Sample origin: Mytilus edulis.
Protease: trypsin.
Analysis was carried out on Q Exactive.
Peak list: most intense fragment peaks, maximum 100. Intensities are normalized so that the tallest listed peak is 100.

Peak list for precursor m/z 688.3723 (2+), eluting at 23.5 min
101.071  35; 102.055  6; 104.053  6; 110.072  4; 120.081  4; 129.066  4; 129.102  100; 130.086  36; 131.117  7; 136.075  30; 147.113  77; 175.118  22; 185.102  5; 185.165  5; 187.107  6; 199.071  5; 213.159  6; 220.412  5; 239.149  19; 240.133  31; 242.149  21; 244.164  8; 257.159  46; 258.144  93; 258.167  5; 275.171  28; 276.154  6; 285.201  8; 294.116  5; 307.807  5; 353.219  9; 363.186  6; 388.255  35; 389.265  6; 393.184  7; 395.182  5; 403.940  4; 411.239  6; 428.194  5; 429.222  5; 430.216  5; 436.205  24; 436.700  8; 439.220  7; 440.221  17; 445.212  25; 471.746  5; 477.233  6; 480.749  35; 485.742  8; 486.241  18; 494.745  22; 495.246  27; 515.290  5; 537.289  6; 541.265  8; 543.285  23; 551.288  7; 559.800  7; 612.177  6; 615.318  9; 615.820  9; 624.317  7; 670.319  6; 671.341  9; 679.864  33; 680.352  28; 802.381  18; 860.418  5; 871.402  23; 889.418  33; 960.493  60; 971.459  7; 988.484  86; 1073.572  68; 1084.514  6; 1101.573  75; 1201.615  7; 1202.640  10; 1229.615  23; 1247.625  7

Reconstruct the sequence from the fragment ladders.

The precursor is at m/z 688.3723, its charge is 2+, and its neutral mass is 1374.730 Da.

y series, reading in from the C-terminus, initial value water plus a proton (19.018):
y1 147.113: +128.095 = K
y2 275.171: +128.058 = Q
y3 388.255: +113.084 = L/I
y(n) 1247.625: +859.370 = an unread stretch
Going from the last y ion to the whole peptide (MH+): 128.11 = K

b ladder (N-terminus first), start = proton (1.007):
b2 285.201: +284.194 = possibly K + R
b4 543.285: +258.084 = a mass that would fit E + E
b6 802.381: +259.096 = possibly C(+57.02) + V, or M + Q
b7 889.418: +87.037 = S
b8 988.484: +99.066 = V
b9 1101.573: +113.089 = L/I
b10 1229.615: +128.042 = Q
MH+ minus water minus the last b ion: 128.11 = K

From b 285.201, y 1247.625 and the neutral mass: 156.08 = R

These singly charged ions give only part of the sequence: KR<258.084><259.096>SVLQK. Mass does not tell L from I, so L stands for either.

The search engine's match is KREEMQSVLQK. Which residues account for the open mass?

- EE: calculated 258.085, observed 258.084
- MQ: calculated 259.099, observed 259.096
Total: 1374.729 Da calculated, 1374.730 Da from the precursor.

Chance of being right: 99%
Fragment annotation: y1+ = 147.11, y2+ = 275.17, y3+ = 388.26, y10+ = 1247.63, y10++ = 624.32, b2+ = 285.20, b4+ = 543.29, b6+ = 802.38, b7+ = 889.42, b7++ = 445.21, b8+ = 988.48, b8++ = 494.75, b9+ = 1101.57, b9++ = 551.29, b10+ = 1229.62, b10++ = 615.32, y1-H2O+ = 129.10, y1-NH3+ = 130.09, y2-H2O+ = 257.16, y2-NH3+ = 258.14, b6-NH3++ = 393.18, b7-H2O+ = 871.40, b7-H2O++ = 436.21, b7-NH3++ = 436.70, b8-NH3+ = 971.46, b8-H2O++ = 485.74, a4+ = 515.29, a8+ = 960.49, a9+ = 1073.57, precursor-NH3++ = 679.86, int. VL-CO = 185.17, int. SV = 187.11, int. VL = 213.16, int. LQ = 242.15, imm Q = 101.07, imm E = 102.06, imm M = 104.05, b8++ M+1 = 495.25, b10++ M+1 = 615.82